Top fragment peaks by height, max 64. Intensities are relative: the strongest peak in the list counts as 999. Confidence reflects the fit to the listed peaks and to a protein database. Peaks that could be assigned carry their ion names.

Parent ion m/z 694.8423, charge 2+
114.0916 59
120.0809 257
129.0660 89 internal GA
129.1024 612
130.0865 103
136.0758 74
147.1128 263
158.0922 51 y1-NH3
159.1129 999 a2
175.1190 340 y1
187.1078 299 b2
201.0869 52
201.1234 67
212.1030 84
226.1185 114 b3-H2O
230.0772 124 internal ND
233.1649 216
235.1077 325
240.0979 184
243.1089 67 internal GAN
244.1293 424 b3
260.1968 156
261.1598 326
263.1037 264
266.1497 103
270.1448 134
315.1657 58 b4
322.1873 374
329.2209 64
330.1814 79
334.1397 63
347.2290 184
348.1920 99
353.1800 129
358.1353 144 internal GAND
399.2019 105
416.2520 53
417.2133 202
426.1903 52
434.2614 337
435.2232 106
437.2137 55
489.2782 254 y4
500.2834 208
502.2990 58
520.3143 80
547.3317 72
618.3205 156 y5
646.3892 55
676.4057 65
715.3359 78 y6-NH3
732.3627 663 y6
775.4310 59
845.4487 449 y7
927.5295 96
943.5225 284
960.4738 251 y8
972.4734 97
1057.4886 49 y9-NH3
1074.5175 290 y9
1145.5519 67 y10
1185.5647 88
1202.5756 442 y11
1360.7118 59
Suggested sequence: SVGANDINESNIR, very strong, 99%
Modifications: none
Elemental formula: C55H93N19O23
Monoisotopic mass: 1387.6692 Da
From protein: Motile sperm domain-containing protein 2-like (LOC118281058, A0A2H1WZP6)
Residues the ladder does not order: S1-V2, S10-I12

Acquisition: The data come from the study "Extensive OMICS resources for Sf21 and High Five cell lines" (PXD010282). The study's record names Spodoptera frugiperda and Trichoplusia ni. Recorded for this sample: strain: Sf21; material: cells; extract: tryptic peptides, high pH reversed-phase prefractionated; method: MaxQuant Andromeda peak list, HCD FTMS. Proteins were proteolysed with trypsin. These are deconvoluted peaks, so an ion of higher charge, the precursor included, can appear at its 1+ m/z.